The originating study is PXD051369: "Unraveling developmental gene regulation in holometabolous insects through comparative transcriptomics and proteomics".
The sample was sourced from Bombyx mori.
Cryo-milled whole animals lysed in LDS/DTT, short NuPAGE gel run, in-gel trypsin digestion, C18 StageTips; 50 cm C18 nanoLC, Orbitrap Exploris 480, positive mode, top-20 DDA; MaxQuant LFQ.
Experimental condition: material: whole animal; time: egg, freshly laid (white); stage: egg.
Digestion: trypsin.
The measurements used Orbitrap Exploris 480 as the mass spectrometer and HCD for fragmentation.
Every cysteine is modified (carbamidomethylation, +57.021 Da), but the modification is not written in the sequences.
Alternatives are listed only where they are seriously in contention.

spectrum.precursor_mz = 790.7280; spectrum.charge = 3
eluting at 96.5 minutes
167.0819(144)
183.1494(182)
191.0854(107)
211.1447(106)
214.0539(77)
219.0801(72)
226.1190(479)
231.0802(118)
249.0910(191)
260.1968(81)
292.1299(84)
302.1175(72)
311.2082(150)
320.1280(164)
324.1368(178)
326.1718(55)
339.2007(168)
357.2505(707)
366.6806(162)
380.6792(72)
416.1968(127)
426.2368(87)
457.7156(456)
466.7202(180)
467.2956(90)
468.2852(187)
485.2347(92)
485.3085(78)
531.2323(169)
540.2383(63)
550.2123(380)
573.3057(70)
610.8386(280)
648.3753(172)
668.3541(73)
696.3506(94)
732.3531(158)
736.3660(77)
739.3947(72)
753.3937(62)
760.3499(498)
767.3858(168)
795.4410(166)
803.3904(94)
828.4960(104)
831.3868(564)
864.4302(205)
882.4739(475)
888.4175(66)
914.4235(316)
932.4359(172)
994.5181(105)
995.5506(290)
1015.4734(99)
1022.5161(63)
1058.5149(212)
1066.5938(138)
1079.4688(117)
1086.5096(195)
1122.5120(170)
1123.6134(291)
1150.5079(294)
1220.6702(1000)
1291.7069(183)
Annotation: y2 +LK at 260.1968, y3 +P at 357.2505, y4 +Q at 485.3085, y5 +Y at 648.3753, y6 +F at 795.4410, y7 +S at 882.4739, y8 +L at 995.5506, y9 +A at 1066.5938, y10 +G at 1123.6134, y11 +P at 1220.6702, y11^2 at 610.8386, y12 +A at 1291.7069, b4 at 550.2123, b5^2 +P at 324.1368, b6 +I at 760.3499, b6^2 at 380.6792, b7 +A at 831.3868, b7^2 at 416.1968, b8 +T at 932.4359, b8^2 at 466.7202, b9 +M(+15.99) at 1079.4688, b9^2 at 540.2383, b10 +A at 1150.5079, y4-H2O at 467.2956, y4-NH3 at 468.2852, b6-CH4SO at 696.3506, b7-CH4SO at 767.3858, b8-H2O at 914.4235, b8-H2O^2 at 457.7156, b9-CH4SO at 1015.4734, b9-H2O^2 at 531.2323, b10-CH4SO at 1086.5096, a6 at 732.3531, a7 at 803.3904, a10 at 1122.5120, internal PI-CO at 183.1494, internal M(+15.99)A-CO at 191.0854, internal PI at 211.1447, internal M(+15.99)A at 219.0801, internal QP at 226.1190, internal TM(+15.99)-H2O at 231.0802, internal TM(+15.99) at 249.0910, internal YQ at 292.1299, internal ATM(+15.99)-H2O at 302.1175, internal ATM(+15.99) at 320.1280, internal QPL at 339.2007, internal PGALS at 426.2368, internal PGALSF at 573.3057
Possible peptides:
#1 M(+15.99)RDMPIATM(+15.99)APGALSFYQPLK (confidence 60%)
#2 MRDM(+15.99)PIATM(+15.99)APGALSFYQPLK (confidence 35%)
The doubt is over which residue is modified.